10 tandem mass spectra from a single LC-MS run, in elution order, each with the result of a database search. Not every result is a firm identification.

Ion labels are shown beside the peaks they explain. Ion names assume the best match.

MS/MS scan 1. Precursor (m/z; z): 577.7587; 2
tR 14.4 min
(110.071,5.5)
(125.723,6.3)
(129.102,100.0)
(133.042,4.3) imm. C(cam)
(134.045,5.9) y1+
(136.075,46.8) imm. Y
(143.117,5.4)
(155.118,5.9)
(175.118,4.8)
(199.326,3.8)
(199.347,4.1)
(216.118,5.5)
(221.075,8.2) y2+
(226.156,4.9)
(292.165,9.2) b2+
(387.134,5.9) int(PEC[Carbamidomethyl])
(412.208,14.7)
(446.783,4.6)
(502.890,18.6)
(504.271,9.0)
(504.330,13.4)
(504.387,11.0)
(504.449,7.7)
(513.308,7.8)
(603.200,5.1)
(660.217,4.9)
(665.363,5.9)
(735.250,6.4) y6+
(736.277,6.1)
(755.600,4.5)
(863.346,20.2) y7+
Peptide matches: {"YKKPEC[Carbamidomethyl]QSD": "98%"}
Mods: carbamidomethylation on C6
Matched intensity: 29%

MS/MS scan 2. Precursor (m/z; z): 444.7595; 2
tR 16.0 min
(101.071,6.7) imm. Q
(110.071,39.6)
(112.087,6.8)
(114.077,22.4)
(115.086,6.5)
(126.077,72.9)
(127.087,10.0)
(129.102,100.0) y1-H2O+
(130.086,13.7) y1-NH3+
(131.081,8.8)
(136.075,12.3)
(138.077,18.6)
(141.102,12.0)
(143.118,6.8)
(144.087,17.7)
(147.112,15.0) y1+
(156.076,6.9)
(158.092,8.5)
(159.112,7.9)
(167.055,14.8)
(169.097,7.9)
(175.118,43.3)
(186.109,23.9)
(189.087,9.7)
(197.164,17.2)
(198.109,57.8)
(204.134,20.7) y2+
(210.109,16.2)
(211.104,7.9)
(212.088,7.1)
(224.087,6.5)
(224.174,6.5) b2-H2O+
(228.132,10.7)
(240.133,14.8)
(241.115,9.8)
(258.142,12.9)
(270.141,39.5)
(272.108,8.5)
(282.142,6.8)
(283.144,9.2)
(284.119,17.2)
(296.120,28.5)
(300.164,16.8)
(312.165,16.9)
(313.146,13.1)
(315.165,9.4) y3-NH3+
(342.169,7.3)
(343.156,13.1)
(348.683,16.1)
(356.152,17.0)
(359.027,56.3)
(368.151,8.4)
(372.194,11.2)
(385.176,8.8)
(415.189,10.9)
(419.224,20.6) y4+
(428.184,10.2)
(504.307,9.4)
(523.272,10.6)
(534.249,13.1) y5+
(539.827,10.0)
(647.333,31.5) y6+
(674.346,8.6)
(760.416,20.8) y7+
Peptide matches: {"KLLDSQGK": "90%"}
Mods: none
Matched intensity: 23%

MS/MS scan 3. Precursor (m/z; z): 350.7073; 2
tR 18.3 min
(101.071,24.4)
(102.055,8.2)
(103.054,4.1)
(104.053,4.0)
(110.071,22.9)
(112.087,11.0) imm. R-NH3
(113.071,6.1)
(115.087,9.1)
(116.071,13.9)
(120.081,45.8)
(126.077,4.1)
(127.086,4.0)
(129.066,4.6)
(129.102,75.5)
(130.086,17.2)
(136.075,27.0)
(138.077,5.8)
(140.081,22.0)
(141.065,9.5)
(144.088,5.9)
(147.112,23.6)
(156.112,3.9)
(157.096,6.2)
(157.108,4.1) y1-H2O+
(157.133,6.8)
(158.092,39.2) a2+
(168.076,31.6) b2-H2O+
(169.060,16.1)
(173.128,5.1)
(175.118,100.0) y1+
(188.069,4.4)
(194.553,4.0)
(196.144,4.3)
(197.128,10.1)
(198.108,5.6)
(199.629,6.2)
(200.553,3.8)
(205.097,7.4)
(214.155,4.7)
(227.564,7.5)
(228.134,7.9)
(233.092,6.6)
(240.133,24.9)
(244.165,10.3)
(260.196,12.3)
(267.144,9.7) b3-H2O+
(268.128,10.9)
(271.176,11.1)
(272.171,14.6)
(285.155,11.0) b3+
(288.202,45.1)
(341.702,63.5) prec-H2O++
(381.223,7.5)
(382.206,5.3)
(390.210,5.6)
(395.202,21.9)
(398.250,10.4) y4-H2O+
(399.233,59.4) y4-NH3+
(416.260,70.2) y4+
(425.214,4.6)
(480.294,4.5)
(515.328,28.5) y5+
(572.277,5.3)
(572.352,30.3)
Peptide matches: {"[Carbamyl]-AAVALGR": "70%", "[Carbamyl]-AAVAGLR": "10%"}
These differ by one swap of neighbours.

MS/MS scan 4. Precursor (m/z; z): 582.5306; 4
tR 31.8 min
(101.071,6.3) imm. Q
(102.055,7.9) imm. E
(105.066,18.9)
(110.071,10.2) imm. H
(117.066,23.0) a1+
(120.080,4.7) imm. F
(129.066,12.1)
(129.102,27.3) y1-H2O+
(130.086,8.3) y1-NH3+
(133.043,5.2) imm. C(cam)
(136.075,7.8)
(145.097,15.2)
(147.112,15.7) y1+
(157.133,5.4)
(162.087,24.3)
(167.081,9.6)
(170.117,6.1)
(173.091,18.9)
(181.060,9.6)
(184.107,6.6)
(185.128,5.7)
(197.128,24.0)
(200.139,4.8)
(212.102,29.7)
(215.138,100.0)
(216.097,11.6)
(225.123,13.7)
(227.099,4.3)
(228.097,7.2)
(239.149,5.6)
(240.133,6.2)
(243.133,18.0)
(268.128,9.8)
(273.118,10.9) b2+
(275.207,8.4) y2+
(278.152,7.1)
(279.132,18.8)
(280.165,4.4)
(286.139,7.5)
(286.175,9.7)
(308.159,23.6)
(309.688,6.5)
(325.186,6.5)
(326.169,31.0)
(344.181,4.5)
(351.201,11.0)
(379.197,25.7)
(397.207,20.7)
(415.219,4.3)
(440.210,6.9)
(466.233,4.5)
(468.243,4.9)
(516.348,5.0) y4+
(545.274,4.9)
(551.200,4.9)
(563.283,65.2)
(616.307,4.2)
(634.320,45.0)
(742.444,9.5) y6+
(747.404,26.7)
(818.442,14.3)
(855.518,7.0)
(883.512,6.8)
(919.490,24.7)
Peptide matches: {"[Carbamidomethyl]-SQPNLDTC[Carbamidomethyl]AFHEQPELQKK": "20%", "SQPNLDTC[Carbamidomethyl]AFH[Carbamidomethyl]EQPELQKK": "10%"}
Same sequence; the site is what is uncertain.

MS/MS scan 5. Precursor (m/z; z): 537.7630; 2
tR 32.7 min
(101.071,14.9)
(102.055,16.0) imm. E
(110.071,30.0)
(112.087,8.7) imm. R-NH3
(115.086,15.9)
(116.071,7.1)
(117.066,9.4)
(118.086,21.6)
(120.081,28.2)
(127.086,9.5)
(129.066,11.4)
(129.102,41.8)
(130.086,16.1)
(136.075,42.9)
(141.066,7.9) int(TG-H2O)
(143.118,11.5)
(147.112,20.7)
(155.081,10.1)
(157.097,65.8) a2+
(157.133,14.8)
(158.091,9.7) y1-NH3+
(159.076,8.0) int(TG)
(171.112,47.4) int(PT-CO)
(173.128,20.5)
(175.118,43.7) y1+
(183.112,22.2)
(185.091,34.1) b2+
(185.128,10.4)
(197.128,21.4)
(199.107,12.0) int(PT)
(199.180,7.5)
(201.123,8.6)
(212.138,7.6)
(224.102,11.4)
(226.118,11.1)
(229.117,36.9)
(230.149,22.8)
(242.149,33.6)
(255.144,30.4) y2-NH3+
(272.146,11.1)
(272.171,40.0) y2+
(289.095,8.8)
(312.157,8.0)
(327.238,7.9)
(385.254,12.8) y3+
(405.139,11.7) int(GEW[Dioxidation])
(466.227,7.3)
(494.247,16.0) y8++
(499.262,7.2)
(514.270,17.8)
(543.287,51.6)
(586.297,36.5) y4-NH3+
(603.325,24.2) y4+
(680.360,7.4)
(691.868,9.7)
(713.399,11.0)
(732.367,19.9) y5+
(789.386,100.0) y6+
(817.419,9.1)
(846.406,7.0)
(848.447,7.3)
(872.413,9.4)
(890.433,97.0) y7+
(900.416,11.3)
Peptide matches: {"SPTGEW[Dioxidation]LPR": "90%"}
Mods: dioxidation on W6
Matched intensity: 47%

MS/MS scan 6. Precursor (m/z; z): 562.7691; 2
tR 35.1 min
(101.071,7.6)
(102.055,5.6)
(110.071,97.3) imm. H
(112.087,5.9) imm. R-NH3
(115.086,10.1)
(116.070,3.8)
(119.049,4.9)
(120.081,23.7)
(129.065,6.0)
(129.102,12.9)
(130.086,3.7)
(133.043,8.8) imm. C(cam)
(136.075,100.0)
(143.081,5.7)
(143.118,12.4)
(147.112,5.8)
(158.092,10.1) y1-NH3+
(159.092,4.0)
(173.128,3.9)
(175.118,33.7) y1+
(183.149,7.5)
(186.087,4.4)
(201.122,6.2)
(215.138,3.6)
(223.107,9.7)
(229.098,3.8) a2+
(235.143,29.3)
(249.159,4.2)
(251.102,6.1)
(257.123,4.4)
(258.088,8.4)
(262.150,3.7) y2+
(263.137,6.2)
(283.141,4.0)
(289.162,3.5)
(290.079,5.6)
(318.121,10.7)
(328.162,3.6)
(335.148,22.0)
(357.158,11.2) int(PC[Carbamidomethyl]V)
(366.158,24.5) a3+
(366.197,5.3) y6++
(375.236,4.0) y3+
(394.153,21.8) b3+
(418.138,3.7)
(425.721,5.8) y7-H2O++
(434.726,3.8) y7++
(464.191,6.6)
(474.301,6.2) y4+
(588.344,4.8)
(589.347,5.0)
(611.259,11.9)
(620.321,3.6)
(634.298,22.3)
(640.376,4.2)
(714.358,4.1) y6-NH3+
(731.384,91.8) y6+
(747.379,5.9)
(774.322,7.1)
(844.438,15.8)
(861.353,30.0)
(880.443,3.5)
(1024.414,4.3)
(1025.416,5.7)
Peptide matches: {"C[Pyro-carbamidomethyl]LHPC[Carbamidomethyl]VISR": "75%"}

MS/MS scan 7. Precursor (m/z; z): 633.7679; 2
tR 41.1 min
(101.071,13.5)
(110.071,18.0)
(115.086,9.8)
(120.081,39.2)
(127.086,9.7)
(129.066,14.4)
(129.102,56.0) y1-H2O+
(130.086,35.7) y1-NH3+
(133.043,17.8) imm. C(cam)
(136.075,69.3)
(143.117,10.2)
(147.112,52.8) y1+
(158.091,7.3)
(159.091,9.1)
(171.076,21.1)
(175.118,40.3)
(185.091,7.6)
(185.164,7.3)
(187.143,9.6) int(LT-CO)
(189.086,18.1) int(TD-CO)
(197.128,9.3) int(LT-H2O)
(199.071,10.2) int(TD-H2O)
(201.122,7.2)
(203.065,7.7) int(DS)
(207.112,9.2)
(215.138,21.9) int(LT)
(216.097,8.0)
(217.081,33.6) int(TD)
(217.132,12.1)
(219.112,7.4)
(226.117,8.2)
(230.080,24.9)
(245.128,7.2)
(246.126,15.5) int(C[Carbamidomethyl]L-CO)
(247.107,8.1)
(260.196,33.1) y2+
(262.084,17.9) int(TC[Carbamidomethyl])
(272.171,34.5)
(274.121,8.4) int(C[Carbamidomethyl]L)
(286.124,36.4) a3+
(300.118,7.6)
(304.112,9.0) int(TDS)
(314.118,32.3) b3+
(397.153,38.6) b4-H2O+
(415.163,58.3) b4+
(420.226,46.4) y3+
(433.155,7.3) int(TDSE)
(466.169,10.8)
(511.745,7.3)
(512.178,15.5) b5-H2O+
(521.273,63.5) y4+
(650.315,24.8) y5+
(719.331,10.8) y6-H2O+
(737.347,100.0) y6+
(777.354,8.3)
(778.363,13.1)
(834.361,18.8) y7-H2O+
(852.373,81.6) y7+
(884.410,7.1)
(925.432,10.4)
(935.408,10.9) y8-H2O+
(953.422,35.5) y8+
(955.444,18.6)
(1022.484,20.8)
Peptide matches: {"C[Pyro-carbamidomethyl]GLTDSETC[Carbamidomethyl]LK": "70%"}

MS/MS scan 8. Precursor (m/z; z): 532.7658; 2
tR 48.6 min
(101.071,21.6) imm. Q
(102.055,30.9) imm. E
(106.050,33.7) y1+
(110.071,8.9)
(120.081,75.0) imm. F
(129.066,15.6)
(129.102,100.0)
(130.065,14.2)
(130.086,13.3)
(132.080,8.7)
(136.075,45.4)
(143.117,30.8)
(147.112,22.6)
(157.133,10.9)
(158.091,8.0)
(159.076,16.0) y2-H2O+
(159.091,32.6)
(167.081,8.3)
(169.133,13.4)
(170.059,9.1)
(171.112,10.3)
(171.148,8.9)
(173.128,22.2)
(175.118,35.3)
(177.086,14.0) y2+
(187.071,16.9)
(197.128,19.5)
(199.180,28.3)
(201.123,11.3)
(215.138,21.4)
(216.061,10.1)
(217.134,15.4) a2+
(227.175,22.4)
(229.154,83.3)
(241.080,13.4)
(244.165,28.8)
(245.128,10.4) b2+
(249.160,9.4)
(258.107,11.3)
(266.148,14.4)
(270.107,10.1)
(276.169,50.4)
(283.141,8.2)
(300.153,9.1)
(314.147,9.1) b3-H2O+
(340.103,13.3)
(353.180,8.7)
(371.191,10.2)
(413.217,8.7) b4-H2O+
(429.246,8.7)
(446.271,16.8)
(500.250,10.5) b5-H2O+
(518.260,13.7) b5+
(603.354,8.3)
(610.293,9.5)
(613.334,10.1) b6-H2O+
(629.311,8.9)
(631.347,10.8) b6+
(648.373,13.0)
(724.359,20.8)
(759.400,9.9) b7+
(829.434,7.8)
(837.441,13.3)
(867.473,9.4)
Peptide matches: {"FPSVSLQEAS": "95%"}
Mods: none
Matched intensity: 24%

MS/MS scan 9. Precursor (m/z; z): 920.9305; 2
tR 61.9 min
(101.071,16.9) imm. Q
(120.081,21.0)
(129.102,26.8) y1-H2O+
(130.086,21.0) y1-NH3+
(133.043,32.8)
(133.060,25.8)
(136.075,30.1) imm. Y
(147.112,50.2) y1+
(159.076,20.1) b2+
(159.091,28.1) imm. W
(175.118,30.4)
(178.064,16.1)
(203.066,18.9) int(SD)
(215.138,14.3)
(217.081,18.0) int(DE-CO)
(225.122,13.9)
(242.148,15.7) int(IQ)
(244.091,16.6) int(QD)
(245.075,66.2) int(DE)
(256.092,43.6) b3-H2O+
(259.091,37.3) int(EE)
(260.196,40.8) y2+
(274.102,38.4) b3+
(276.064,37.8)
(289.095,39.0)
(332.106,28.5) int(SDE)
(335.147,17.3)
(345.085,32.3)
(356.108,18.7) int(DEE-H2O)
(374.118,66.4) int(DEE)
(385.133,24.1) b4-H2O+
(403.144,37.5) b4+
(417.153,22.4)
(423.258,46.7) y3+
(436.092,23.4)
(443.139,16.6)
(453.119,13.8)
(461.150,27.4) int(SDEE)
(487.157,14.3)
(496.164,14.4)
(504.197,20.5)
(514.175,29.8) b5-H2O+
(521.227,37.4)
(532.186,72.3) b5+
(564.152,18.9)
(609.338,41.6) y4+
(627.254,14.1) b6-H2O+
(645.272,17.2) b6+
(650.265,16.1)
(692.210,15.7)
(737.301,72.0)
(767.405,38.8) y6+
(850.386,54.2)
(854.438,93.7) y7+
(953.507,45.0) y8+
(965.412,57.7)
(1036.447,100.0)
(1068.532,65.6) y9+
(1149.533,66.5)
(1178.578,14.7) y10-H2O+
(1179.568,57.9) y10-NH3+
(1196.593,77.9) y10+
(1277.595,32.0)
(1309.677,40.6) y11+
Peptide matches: {"ASDEEIQDVSGTWYLK": "99%"}
Mods: none
Matched intensity: 61%

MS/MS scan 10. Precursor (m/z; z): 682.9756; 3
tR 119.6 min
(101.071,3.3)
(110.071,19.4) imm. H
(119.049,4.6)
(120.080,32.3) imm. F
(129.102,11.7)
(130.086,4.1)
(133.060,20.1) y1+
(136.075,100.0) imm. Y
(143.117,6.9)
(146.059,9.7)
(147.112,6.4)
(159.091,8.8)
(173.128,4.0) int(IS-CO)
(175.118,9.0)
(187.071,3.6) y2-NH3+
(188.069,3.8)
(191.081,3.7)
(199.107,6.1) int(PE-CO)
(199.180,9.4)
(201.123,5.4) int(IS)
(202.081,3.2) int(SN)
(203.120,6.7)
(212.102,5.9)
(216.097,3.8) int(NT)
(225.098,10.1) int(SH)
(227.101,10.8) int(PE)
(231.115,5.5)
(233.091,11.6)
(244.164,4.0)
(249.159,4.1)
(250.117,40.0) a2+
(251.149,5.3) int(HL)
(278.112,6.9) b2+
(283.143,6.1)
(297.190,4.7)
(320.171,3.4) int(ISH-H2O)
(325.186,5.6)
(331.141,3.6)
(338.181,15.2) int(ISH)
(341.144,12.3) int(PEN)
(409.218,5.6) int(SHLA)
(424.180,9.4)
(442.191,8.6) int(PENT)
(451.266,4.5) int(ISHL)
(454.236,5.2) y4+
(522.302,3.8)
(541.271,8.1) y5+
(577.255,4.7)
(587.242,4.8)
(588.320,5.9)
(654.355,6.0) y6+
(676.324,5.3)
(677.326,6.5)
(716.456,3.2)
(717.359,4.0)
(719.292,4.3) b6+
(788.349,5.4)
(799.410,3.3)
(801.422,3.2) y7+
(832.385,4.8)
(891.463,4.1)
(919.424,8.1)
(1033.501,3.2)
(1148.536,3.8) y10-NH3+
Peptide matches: {"NYPENTYYSNFISHLAN": "90%"}
Mods: none
Matched intensity: 62%

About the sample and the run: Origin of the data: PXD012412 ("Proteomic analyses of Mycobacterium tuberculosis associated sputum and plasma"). The study covers Mycobacterium tuberculosis and Homo sapiens. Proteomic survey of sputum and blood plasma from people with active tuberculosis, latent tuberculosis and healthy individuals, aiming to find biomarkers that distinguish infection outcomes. Sample conditions: extract: FASP tryptic digest. Peptides were produced with trypsin as the protease. The measurements used Q Exactive as the mass spectrometer and HCD for fragmentation.